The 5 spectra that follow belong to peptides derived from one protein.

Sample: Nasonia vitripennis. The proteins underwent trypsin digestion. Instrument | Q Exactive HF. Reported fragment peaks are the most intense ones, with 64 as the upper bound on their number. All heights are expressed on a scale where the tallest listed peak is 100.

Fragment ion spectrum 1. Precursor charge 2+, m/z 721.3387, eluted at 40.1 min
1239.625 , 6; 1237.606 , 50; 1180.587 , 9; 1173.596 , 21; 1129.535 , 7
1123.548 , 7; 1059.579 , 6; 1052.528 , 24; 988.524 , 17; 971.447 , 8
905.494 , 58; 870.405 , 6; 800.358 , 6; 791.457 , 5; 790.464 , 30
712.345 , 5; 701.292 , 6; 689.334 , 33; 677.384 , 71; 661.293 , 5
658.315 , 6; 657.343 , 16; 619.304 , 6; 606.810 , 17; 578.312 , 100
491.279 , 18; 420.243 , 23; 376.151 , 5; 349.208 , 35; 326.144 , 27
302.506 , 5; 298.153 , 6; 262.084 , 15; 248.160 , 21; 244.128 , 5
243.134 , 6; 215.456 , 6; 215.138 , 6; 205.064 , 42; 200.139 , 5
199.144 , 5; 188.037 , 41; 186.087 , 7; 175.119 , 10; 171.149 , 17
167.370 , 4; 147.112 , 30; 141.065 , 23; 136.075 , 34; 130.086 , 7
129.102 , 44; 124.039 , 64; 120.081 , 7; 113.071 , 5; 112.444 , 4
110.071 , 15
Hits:
1. GM(ox)GGAM(ox)DLVSAATTK 0.99
Fragment matches: 147.112 y1 | 248.160 y2 | 349.208 y3 | 420.243 y4 | 491.279 y5 | 578.312 y6 | 677.384 y7 | 790.464 y8 | 905.494 y9 | 1052.528 y10 | 1123.548 y11 | 1180.587 y12 | 1237.606 y13 | 619.304 y13^2+ | 205.064 b2 | 262.084 b3 | 129.102 y1-H2O | 130.086 y1-NH3 | 988.524 y10-CH4SO | 141.065 b2-CH4SO | 326.144 b5-CH4SO | 701.292 b8-CH4SO | 800.358 b9-CH4SO | 689.334 precursor-CH4SO^2+ | 186.087 internal GGA | 244.128 internal AAT | 376.151 internal M(ox)DL

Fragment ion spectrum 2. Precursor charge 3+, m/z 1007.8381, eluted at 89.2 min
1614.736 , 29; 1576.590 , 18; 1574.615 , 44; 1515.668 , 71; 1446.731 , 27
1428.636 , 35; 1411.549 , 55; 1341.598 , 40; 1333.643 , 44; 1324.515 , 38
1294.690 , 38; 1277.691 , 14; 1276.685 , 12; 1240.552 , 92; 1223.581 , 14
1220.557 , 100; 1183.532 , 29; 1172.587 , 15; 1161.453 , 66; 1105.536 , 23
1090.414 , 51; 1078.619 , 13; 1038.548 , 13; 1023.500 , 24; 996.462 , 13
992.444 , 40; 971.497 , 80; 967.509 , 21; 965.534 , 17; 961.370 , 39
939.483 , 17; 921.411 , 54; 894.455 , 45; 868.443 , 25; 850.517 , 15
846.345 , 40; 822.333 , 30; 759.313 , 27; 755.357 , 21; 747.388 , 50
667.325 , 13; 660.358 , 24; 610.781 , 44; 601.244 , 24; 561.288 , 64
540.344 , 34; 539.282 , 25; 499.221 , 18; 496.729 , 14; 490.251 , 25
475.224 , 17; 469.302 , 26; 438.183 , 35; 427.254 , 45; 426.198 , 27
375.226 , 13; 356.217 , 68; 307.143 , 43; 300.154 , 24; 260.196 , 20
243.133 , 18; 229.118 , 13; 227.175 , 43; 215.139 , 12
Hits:
1. LIEIAPNVDISEIVSSTGC(cam)EFSVADDLK 0.99
Fragment matches: 260.196 y2 | 375.226 y3 | 490.251 y4 | 561.288 y5 | 660.358 y6 | 747.388 y7 | 894.455 y8 | 1023.500 y9 | 1183.532 y10 | 1240.552 y11 | 1341.598 y12 | 1428.636 y13 | 1515.668 y14 | 1614.736 y15 | 1333.643 y25^2+ | 227.175 b2 | 356.217 b3 | 469.302 b4 | 540.344 b5 | 965.534 b9 | 1078.619 b10 | 1294.690 b12 | 1276.685 b12-H2O | 215.139 internal IE-CO | 229.118 internal DI | 243.133 internal IE | 426.198 internal PNVD | 427.254 internal IEIA | 539.282 internal PNVDI | 1277.691 b12-H2O isotope
Probable second peptide in the scan: TTHDFGYVALDILYSYAEDSGTYMC(cam)K/3 at m/z 1007.45, with 307.143 y2 | 438.183 y3 | 601.244 y4 | 759.313 y6 | 846.345 y7 | 921.411 b8 | 961.370 y8 | 992.444 b9 | 1090.414 y9 | 1105.536 b10 | 1161.453 y10 | 1220.557 b11 | 1324.515 y11 | 1411.549 y12 | 1446.731 b13 | 1574.615 y13

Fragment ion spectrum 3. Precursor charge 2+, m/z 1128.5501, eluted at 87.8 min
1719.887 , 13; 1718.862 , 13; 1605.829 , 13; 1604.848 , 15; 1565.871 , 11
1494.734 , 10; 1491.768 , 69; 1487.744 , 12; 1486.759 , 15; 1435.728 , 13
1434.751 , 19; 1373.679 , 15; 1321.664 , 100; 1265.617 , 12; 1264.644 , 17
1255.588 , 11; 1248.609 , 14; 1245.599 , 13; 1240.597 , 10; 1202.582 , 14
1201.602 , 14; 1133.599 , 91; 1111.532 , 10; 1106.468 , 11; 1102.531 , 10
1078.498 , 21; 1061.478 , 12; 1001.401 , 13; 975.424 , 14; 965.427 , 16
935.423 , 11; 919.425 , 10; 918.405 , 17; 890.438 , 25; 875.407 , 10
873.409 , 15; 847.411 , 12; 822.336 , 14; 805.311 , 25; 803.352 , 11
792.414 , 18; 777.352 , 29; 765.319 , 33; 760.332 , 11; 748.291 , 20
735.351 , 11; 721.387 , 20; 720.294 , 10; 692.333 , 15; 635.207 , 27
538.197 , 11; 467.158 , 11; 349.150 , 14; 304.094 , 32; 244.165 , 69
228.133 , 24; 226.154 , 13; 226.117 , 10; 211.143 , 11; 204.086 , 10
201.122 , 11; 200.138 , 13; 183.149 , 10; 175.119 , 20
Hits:
1. DGMYANLGIGMPMLASNYIPK 0.99
Fragment matches: 244.165 y2 | 721.387 y6 | 792.414 y7 | 1133.599 y10 | 1264.644 y11 | 1321.664 y12 | 1434.751 y13 | 1491.768 y14 | 1604.848 y15 | 304.094 b3 | 467.158 b4 | 538.197 b5 | 765.319 b7 | 822.336 b8 | 935.423 b9 | 226.154 y2-H2O | 635.207 b6-NH3 | 748.291 b7-NH3 | 805.311 b8-NH3 | 918.405 b9-NH3 | 975.424 b10-NH3 | 1106.468 b11-NH3 | 183.149 internal IP-CO | 200.138 internal NL-CO | 211.143 internal IP | 228.133 internal NL | 349.150 internal YAN

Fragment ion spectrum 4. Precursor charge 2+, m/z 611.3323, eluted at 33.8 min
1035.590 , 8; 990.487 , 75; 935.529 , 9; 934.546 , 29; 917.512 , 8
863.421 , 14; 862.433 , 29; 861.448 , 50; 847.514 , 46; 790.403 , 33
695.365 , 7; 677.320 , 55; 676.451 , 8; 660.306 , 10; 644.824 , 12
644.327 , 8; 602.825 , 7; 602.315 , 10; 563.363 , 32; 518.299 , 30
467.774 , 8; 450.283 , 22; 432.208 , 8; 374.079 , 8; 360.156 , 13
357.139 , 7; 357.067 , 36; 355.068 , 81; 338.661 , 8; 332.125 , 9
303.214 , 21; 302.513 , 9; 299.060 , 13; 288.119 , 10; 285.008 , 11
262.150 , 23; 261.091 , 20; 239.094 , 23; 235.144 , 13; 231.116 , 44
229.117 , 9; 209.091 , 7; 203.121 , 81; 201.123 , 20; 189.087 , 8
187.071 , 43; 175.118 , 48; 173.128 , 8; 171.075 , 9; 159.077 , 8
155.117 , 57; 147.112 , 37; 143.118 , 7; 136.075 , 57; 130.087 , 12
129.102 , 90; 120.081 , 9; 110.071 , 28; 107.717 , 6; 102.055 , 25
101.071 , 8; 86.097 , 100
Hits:
1. ADTSGNLIFRK 0.99
Fragment matches: 147.112 y1 | 303.214 y2 | 450.283 y3 | 563.363 y4 | 676.451 y5 | 847.514 y7 | 934.546 y8 | 467.774 y8^2+ | 1035.590 y9 | 518.299 y9^2+ | 187.071 b2 | 288.119 b3 | 129.102 y1-H2O | 130.087 y1-NH3 | 917.512 y8-NH3 | 357.139 b4-H2O | 159.077 a2 | 602.825 precursor-NH3^2+ | 86.097 L/I immonium | 120.081 F immonium

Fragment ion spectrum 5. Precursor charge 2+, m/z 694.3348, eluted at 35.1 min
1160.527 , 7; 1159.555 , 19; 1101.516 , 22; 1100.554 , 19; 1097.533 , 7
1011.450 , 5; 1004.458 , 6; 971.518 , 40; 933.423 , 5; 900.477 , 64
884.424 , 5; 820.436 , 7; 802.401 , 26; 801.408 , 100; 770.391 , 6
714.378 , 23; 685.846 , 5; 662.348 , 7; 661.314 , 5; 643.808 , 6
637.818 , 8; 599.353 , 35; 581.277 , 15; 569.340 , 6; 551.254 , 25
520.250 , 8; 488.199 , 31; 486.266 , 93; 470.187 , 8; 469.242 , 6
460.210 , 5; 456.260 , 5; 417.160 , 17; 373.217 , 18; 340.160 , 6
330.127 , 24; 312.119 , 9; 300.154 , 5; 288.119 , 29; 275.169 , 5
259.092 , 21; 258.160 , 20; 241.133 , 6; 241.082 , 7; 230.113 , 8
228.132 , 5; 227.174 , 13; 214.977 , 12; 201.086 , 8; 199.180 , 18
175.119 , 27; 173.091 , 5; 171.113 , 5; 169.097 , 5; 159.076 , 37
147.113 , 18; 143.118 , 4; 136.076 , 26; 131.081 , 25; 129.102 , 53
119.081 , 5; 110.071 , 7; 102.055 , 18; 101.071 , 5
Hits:
1. SAEEAVSDIPNGAK 0.90
Fragment matches: 147.113 y1 | 275.169 y3 | 486.266 y5 | 599.353 y6 | 714.378 y7 | 801.408 y8 | 900.477 y9 | 971.518 y10 | 1100.554 y11 | 159.076 b2 | 288.119 b3 | 417.160 b4 | 488.199 b5 | 129.102 y1-H2O | 469.242 y5-NH3 | 470.187 b5-H2O | 131.081 a2 | 143.118 internal AV-CO | 171.113 internal AV | 173.091 internal AE-CO | 201.086 internal AE | 241.082 internal EE-H2O | 259.092 internal EE | 300.154 internal EAV | 312.119 internal AEE-H2O | 330.127 internal AEE | 340.160 internal PNGA | 102.055 E immonium

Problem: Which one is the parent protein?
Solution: Succinyl-CoA:3-ketoacid-coenzyme A transferase (A0A7M7LMG6).

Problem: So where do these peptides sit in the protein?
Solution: SAEEAVSDIPNGAK (63-76), ADTSGNLIFRK (233-243), DGMYANLGIGMPMLASNYIPK (331-351), GMGGAMDLVSAATTK (438-452), LIEIAPNVDISEIVSSTGCEFSVADDLK (502-529).

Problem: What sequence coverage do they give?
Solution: The sequence coverage is 89 of 541 residues, equal to 16%.